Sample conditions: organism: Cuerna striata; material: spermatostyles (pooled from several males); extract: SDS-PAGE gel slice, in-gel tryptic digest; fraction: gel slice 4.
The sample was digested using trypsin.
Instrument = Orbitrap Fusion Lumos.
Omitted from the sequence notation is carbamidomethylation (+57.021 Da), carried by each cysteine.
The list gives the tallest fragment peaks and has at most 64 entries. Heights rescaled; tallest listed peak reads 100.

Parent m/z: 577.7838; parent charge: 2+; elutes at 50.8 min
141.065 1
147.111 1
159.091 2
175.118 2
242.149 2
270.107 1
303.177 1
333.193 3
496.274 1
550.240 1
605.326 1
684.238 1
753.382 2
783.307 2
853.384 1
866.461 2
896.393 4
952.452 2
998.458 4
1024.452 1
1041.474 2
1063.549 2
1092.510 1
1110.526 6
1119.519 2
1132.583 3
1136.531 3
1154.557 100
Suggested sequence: LQLVETNCR + a sodium ion in place of a proton (+21.982 Da) (site open)
Posterior probability: 40%
Annotation:
  175.118 y1+ +R
  550.240 y4+ +TNC
  1041.474 y8+
  242.149 b2+ +LQ
  605.326 b5+ +LVE(na)
  684.238 y5-NH3+
  783.307 y6-NH3+
  896.393 y7-NH3+
  1024.452 y8-NH3+
  1154.557 p+